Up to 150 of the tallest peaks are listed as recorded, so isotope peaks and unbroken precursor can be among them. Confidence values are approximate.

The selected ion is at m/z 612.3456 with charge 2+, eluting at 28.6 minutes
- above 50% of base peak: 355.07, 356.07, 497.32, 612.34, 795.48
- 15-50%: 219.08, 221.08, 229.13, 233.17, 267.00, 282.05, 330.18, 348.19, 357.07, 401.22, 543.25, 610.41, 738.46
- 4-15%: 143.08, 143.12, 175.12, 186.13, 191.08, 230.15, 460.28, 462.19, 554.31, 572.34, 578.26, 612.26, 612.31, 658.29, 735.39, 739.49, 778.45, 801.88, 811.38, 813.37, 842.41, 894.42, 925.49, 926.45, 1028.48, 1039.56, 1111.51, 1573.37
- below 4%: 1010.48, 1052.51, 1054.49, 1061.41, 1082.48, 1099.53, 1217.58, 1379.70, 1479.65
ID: (pyro)-QFGIGGALPPKR [firm, 98%]
Modified residues: cyclisation to pyroglutamate on the N-terminus | Calculated monoisotopic mass: 1222.6822 Da | Precursor error: -4.6 ppm | Explained intensity: 30% | Cleavages seen: 6 of 11 | Order not shown by the fragments: Q1-I4, P9-K11
Labelled peaks:
497.32 y4
612.34 precursor^2
795.48 y8
543.25 b6
738.46 y7
610.41 y5
175.12 y1
778.45 y8-NH3

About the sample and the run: Taxonomy: Cicer arietinum. The peptides come from proteins digested with trypsin. Instrument for these spectra: TripleTOF 6600.